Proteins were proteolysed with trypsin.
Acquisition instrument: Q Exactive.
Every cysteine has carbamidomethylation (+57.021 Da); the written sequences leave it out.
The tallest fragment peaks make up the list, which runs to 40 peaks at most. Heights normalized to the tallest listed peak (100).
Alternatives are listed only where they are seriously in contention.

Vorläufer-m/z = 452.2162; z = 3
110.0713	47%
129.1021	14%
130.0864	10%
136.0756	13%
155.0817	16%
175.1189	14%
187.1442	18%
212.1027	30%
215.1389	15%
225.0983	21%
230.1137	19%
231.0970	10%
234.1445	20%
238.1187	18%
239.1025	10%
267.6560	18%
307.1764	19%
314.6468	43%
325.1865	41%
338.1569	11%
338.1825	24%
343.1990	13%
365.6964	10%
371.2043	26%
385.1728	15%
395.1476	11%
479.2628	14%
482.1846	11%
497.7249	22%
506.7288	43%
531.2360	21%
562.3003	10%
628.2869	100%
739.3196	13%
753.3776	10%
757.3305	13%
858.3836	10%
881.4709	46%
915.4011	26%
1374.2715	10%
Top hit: QTLPGTEPCHSK
ID confidence: high
Monoisotopic mass: 1353.6347 Da
Mass error: -5.8 ppm
Share of listed intensity explained: 76%
Cleavages seen: 9 of 11
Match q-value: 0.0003
Residues the ladder does not order: Q1-T2, S11-K12
Fragment assignments:
110.07 → H immonium
129.10 → y1-18
130.09 → y1-17
155.08 → int. PG
187.14 → int. TL-28
212.10 → b2-18
215.14 → int. TL
225.10 → int. HS
230.11 → b2
231.10 → int. TE
234.14 → y2
314.65 → y5^2
325.19 → b3-18
338.16 → y9^3
343.20 → b3
371.20 → y3
385.17 → int. PGTE
395.15 → int. PCH
479.26 → b5-18
482.18 → int. PCHS
497.72 → y9-18^2
506.73 → y9^2
531.24 → y4
628.29 → y5
739.32 → y6-18
757.33 → y6
858.38 → y7
915.40 → y8